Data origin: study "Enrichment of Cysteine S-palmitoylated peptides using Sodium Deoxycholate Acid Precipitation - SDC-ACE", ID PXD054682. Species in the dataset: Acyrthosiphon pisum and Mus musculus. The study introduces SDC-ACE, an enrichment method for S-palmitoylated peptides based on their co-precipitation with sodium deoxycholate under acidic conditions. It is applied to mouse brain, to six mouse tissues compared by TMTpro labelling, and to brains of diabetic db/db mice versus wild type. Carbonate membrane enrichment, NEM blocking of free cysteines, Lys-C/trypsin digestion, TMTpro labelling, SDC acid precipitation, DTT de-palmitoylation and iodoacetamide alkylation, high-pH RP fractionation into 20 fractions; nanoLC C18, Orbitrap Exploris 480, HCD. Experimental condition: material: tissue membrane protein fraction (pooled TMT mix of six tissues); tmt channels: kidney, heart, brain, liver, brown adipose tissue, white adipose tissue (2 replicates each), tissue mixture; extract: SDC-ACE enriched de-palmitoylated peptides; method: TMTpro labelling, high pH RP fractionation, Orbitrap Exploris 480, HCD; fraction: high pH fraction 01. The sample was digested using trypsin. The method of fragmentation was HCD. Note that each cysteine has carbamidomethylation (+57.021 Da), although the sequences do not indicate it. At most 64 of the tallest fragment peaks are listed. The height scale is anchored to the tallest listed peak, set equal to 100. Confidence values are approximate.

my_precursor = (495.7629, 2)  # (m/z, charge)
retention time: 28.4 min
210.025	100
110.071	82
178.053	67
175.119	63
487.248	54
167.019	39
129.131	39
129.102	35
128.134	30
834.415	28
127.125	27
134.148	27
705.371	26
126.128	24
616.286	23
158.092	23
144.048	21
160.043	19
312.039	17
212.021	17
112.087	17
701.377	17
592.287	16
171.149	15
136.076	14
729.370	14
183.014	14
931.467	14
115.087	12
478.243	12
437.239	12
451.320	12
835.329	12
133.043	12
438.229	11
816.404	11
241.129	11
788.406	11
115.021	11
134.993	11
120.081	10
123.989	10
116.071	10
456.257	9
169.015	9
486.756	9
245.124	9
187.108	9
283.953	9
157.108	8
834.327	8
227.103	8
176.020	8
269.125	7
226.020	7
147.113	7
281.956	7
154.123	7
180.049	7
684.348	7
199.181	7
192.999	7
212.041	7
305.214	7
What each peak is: 175.12 (y1), 592.29 (y5), 705.37 (y6), 834.42 (y7), 456.26 (b4), 616.29 (b5), 729.37 (b6), 816.40 (b7), 157.11 (y1-H2O), 158.09 (y1-NH3), 245.12 (y2-NH3), 269.13 (b2-NH3), 701.38 (a6), 788.41 (a7), 486.76 (precursor-H2O++), 487.25 (precursor-NH3++), 112.09 (imm(R-NH3)), 133.04 (imm(C(cam)))
Best hit: RELGCLSR - 99%
Modifications: only the fixed ones
Formula: C39H71N15O13S
Explained intensity: 29%
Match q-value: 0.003
Source protein: Sorting and assembly machinery component 50 homolog (Samm50, Q8BGH2)
Protein positions: 233-240
Taxon: Mus musculus
Termini: one end was not made by the enzyme
Residues the ladder does not order: none